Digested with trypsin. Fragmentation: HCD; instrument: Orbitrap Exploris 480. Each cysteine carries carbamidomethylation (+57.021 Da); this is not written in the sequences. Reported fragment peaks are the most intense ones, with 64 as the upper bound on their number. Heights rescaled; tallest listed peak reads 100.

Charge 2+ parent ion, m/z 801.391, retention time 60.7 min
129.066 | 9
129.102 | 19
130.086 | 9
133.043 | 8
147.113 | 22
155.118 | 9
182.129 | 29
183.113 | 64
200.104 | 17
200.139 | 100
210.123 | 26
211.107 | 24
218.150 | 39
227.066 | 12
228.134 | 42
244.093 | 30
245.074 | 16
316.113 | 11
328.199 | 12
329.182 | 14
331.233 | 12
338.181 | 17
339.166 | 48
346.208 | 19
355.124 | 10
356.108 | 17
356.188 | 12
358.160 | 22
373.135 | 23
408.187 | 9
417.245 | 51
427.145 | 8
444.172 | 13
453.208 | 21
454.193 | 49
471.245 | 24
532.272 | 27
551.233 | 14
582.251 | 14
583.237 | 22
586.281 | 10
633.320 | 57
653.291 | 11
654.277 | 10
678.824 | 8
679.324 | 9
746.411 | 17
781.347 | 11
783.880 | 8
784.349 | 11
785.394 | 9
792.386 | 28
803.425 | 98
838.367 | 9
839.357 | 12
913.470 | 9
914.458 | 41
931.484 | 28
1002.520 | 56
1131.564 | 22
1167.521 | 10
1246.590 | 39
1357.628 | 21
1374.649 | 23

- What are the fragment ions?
  200.14 a2+
803.43 y8+
633.32 y6+
1002.52 y10+
417.25 y4+
454.19 b4-NH3+
339.17 b3-NH3+
228.13 b2+
914.46 y9-NH3+
1246.59 y12+
218.15 y2+
244.09 int(QD)
931.48 y9+
792.39 parent-H2O++
532.27 y5+
210.12 b2-H2O+
211.11 b2-NH3+
1374.65 y13+
373.14 int(QDE)
583.24 b5-NH3+
1131.56 y11+
147.11 y1+
453.21 b4-H2O+
1357.63 y13-NH3+
346.21 y3+
129.10 y1-H2O+
746.41 y7+
200.10 int(AQ)
338.18 b3-H2O+
245.07 int(DE)
329.18 y3-NH3+
582.25 b5-H2O+
444.17 int(QDEA)
839.36 b8-NH3+
227.07 int(DE-H2O)
328.20 a3+
653.29 b6-H2O+
781.35 b7-H2O+
316.11 int(DEA)
654.28 b6-NH3+
355.12 int(QDE-H2O)
1167.52 b11-H2O+
913.47 y9-H2O+
838.37 b8-H2O+
130.09 y1-NH3+
679.32 y13-H2O++ isotope
678.82 y13-H2O++

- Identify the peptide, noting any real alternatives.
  {"QVQDEAQGLTDAQAK": "high, 99%"}

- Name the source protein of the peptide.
  MCG1035416 (mCG_1035416, A0ABJ3HKR0), residues 17 to 31.

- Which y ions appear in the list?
  y1, y2, y3, y4, y5, y6, y7, y8, y9, y10, y11, y12 and y13.